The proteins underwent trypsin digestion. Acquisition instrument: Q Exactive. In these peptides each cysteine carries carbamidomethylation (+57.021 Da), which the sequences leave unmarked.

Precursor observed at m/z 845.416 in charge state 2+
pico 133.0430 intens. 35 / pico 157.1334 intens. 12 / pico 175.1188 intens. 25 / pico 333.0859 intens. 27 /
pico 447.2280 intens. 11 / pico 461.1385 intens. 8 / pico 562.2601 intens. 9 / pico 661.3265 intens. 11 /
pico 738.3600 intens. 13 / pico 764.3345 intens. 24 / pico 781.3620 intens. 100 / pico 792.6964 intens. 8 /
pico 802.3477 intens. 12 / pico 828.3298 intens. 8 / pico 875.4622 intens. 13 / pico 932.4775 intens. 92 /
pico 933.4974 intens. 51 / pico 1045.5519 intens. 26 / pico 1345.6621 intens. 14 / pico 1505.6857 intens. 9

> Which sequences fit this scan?
1. AICGDQIGTLVDQSGR | confident

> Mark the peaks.
imm(C(cam))	133.0430
a2	157.1334
y1	175.1188
internal CGD	333.0859
y4	447.2280
y5	562.2601
y6	661.3265
y8	875.4622
y9	932.4775
y10	1045.5519
y13	1345.6621
y14	1505.6857

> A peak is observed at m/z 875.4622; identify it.
m/z 875.4622 represents y8, namely the last 8 residues (TLVDQSGR), charge 1+.

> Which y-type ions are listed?
y1, y4, y5, y6, y8, y9, y10, y13 and y14.

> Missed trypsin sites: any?
No site was missed.